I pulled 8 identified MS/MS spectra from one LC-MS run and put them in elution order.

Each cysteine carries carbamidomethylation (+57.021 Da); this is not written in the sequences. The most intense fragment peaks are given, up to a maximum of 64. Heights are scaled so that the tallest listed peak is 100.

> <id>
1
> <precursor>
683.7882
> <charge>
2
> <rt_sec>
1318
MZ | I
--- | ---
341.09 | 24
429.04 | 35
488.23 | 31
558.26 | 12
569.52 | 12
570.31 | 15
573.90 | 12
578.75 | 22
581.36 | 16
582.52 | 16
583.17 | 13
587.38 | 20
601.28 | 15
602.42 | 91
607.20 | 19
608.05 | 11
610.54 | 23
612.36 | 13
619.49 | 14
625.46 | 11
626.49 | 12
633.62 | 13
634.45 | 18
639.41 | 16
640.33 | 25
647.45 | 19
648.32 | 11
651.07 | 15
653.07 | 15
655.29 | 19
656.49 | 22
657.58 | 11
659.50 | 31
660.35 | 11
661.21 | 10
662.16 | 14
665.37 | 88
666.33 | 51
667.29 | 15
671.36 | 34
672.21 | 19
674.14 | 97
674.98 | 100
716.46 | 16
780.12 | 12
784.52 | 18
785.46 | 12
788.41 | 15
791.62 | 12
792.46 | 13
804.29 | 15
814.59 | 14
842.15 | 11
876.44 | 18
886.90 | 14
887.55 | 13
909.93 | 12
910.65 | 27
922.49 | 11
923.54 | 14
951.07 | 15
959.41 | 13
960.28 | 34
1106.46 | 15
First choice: YPDDCEVGAGGAR 99%
Molecular formula: C55H83N17O22S
Monoisotopic mass: 1365.5619 Da
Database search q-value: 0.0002
Protein match: Anamorsin homolog (CHLRE_11g475350v5, A0A2K3D8B6)
Position in protein: 194-206
Annotation:
- y6, 488.23
- y7, 587.38
- y12++, 602.42
- b5, 651.07
- parent-H2O++, 674.98
- y8, 716.46
- b6, 780.12
- y9, 876.44
- y11, 1106.46

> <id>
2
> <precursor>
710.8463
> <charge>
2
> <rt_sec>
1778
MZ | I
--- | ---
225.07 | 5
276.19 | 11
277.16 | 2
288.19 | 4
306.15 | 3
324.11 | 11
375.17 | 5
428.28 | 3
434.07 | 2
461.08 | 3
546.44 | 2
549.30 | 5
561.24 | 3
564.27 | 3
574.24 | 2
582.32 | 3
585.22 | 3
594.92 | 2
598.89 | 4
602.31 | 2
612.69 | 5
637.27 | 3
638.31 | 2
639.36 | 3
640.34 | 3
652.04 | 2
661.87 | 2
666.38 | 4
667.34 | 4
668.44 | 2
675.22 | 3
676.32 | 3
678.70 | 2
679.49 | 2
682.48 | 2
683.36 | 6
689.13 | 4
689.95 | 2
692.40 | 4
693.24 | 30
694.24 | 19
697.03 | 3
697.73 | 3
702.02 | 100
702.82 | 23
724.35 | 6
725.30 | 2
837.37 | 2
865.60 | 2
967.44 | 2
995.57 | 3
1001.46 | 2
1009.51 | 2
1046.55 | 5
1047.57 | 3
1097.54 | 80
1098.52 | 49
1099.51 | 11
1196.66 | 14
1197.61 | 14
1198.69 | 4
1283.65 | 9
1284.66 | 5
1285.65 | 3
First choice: HSVPYIYADAER 99%
Molecular formula: C64H93N17O20
Monoisotopic mass: 1419.6783 Da
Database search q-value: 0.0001
Protein match: SET domain-containing protein (CHLRE_15g639056v5, A0A2K3CWM2)
Position in protein: 883-894
Annotation:
- b2, 225.07
- b3-H2O, 306.15
- b3, 324.11
- y3, 375.17
- y9++, 549.30
- y5, 561.24
- y10++, 598.89
- parent-H2O++, 702.02
- y6, 724.35
- y6 isotope, 725.30
- y7, 837.37
- b9, 1046.55
- b9 isotope, 1047.57
- y9, 1097.54
- y9 isotope, 1098.52
- y10, 1196.66
- y11, 1283.65
- y11 isotope, 1284.66

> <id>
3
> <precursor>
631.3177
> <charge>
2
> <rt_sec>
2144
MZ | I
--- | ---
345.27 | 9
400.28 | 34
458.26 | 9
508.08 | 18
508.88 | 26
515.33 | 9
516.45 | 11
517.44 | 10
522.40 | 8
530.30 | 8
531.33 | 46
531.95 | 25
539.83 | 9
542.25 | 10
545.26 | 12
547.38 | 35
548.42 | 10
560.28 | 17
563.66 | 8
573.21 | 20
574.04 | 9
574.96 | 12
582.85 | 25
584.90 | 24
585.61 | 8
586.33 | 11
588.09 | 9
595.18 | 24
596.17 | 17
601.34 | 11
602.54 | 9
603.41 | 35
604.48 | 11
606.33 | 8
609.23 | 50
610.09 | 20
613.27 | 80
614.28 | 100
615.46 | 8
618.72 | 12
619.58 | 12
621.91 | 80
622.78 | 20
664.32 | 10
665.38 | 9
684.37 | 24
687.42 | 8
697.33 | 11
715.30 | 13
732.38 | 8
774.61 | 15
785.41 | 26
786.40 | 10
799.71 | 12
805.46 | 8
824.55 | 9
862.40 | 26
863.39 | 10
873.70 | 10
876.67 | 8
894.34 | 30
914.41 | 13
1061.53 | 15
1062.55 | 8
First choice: SIFETHFPQR 99%
Molecular formula: C58H84N16O16
Monoisotopic mass: 1260.6251 Da
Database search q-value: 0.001
Protein match: Asparagine synthetase [glutamine-hydrolyzing] (CHLRE_01g004300v5, A8JG07)
Position in protein: 507-516
Annotation:
- y3, 400.28
- y8-H2O++, 522.40
- y4-NH3, 530.30
- y8++, 531.33
- y4, 547.38
- y4 isotope, 548.42
- b5-H2O, 560.28
- parent-H2O++, 621.91
- y5, 684.37
- a6, 687.42
- b6-H2O, 697.33
- b6, 715.30
- y6, 785.41
- y6 isotope, 786.40
- b7, 862.40
- b7 isotope, 863.39
- y7, 914.41
- y8, 1061.53
- y8 isotope, 1062.55

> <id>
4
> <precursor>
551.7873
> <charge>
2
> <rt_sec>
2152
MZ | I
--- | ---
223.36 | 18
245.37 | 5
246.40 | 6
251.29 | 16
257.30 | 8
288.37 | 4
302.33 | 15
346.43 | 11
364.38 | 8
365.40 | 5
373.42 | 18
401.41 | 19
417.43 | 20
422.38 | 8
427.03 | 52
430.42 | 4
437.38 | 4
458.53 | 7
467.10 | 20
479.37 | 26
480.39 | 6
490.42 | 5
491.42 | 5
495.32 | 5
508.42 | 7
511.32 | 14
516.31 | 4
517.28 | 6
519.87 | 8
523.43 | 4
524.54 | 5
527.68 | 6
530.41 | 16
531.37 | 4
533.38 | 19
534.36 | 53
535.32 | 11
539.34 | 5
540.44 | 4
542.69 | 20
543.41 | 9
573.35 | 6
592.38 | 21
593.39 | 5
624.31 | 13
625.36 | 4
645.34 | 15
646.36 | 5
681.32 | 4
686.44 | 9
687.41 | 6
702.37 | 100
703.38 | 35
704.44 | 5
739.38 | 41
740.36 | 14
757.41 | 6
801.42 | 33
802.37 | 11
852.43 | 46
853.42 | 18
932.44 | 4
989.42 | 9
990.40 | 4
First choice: IGMVGDLANGR 99%
Molecular formula: C45H79N15O15S
Monoisotopic mass: 1101.5601 Da
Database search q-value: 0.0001
Protein match: aspartate carbamoyltransferase (CHLRE_02g079700v5, A0A2K3E0J4)
Position in protein: 213-223
Annotation:
- b3, 302.33
- y3, 346.43
- a4, 373.42
- b4, 401.41
- y4, 417.43
- y9++, 467.10
- y10++, 495.32
- y5, 530.41
- y5 isotope, 531.37
- parent-H2O++, 542.69
- b6, 573.35
- y6, 645.34
- y6 isotope, 646.36
- b7, 686.44
- y7, 702.37
- y7 isotope, 703.38
- b8-H2O, 739.38
- b8-H2O isotope, 740.36
- b8, 757.41
- y8, 801.42
- y8 isotope, 802.37
- y9, 932.44
- y10, 989.42
- y10 isotope, 990.40

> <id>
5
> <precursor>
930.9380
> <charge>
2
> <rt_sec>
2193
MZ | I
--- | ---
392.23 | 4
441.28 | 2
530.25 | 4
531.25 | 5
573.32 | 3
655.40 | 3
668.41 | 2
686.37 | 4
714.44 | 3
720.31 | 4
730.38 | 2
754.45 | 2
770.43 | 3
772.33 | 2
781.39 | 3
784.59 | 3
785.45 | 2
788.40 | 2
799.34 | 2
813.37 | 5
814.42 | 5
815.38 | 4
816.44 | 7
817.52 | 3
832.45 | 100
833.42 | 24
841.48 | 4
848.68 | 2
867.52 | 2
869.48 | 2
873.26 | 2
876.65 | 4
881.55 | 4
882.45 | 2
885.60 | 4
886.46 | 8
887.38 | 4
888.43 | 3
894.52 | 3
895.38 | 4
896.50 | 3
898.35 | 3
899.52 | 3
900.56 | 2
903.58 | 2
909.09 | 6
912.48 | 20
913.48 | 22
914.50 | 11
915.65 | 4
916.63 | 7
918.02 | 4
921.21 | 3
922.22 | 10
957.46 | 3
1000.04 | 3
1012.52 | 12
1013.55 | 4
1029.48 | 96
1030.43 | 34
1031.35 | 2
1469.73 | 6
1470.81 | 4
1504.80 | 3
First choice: RAEAINVCDPLTEGCR 90%
Molecular formula: C74H125N25O27S2
Monoisotopic mass: 1859.8618 Da
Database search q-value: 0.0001
Protein match: Aldehyde dehydrogenase domain-containing protein (CHLRE_13g605650v5, A8JAX9)
Position in protein: 316-331
Annotation:
- y3, 392.23
- b6, 655.40
- b7, 754.45
- y7, 832.45
- y7 isotope, 833.42
- a8, 886.46
- b8, 914.50
- b8 isotope, 915.65
- parent-H2O++, 922.22
- b9-NH3, 1012.52
- b9-NH3 isotope, 1013.55
- b9, 1029.48
- b9 isotope, 1030.43
- b13, 1469.73
- b13 isotope, 1470.81
- y13, 1504.80

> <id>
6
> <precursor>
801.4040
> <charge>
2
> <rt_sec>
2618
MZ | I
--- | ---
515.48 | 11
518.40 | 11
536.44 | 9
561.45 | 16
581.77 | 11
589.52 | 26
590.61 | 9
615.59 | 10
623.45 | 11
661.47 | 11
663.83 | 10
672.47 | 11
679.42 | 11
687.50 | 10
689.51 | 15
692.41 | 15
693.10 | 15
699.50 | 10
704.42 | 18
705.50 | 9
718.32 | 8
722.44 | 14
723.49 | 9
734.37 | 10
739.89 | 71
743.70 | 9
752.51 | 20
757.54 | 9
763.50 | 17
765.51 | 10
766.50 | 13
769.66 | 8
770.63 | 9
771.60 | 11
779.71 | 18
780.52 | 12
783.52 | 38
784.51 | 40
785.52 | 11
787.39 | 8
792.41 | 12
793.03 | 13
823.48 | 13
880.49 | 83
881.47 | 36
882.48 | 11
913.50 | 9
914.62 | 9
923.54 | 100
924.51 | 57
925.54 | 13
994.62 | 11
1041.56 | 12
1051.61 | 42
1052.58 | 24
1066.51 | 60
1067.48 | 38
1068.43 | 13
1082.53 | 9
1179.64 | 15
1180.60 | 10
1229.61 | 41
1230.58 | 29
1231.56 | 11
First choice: AFGFQGAPHQWISR 99%
Molecular formula: C75H104N22O18
Monoisotopic mass: 1600.7899 Da
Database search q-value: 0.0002
Protein match: 1,4-alpha-glucan branching enzyme (CHLRE_06g270100v5, A0A2K3DNA7)
Position in protein: 734-747
Annotation:
- y4, 561.45
- b7, 679.42
- y5, 689.51
- y12++, 692.41
- parent-H2O++, 792.41
- b9, 913.50
- y7, 923.54
- y7 isotope, 924.51
- y8, 994.62
- b10, 1041.56
- y9, 1051.61
- y9 isotope, 1052.58
- y10, 1179.64
- y10 isotope, 1180.60

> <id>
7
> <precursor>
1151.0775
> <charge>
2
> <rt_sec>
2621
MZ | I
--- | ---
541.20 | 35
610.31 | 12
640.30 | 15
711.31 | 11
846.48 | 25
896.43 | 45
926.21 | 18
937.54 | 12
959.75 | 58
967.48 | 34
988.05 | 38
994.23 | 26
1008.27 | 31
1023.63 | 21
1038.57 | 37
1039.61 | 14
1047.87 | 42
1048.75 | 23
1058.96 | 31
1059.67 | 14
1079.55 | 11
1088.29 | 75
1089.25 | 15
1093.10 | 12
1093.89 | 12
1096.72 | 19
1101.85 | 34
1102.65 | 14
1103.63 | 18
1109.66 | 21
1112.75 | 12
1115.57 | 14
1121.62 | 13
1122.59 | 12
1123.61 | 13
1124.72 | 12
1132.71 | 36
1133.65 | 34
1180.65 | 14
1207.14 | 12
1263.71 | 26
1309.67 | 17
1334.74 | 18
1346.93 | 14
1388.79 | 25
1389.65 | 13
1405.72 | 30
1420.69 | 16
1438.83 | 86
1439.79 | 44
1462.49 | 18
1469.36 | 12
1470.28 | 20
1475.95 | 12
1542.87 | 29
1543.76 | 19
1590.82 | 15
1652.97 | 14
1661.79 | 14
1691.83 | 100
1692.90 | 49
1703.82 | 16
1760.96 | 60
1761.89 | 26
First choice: IAAAGPEPGVEEAAAAGGAAVGPDPR 99%
Molecular formula: C98H157N29O35
Monoisotopic mass: 2300.1397 Da
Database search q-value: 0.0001
Protein match: Proteasome activator Blm10 mid region domain-containing protein (CHLRE_14g628702v5, A0A2K3CYI3)
Position in protein: 1573-1598
Annotation:
- y5, 541.20
- b7, 610.31
- y6, 640.30
- y7, 711.31
- y19++ or b10-NH3, 846.48
- y10, 896.43
- y21++, 959.75
- y11, 967.48
- y22++, 988.05
- y23++, 1023.63
- y12, 1038.57
- y12 isotope, 1039.61
- y24++, 1058.96
- b12-H2O, 1103.63
- y13, 1109.66
- b12, 1121.62
- y14, 1180.65
- b14, 1263.71
- y15, 1309.67
- b15, 1334.74
- b16, 1405.72
- y16-H2O, 1420.69
- y16, 1438.83
- y16 isotope, 1439.79
- b19, 1590.82
- b20, 1661.79
- y19, 1691.83
- y19 isotope, 1692.90
- b21, 1760.96
- b21 isotope, 1761.89

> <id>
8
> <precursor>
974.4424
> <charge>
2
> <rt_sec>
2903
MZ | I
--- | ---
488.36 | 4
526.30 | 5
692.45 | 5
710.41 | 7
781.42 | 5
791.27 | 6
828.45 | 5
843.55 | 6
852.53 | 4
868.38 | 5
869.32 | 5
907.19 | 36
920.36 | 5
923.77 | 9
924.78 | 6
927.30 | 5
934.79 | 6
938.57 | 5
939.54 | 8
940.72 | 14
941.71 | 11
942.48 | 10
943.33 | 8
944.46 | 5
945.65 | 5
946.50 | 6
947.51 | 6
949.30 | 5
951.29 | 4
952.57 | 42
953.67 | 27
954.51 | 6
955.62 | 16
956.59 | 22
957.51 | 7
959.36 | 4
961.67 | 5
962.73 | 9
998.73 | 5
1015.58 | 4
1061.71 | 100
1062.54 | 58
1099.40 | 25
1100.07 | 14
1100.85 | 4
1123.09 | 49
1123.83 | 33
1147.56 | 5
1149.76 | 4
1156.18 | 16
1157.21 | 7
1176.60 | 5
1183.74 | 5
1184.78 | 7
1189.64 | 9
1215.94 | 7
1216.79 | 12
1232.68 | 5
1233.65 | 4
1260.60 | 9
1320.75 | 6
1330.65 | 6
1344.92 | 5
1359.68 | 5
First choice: SGEMLAVASSYAYEQGER 90%
Molecular formula: C82H126N22O31S
Monoisotopic mass: 1946.8680 Da
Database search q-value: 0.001
Protein match: Uncharacterized protein (CHLRE_04g215750v5, A0A2K3DTR4)
Position in protein: 300-317
Annotation:
- y6, 781.42
- b9-H2O, 828.45
- y7, 852.53
- y8, 1015.58
- y10, 1189.64
- y11, 1260.60
- b13, 1330.65
- y12, 1359.68

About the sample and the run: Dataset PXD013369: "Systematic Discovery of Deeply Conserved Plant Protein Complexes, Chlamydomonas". Biological source: Chlamydomonas reinhardtii. Recorded for this sample: run type: fraction series; material: whole cells; fraction: 50. Digestion: trypsin. Which fragmentation method? CID. Low-resolution MS/MS; allow 0.5 m/z on fragment masses.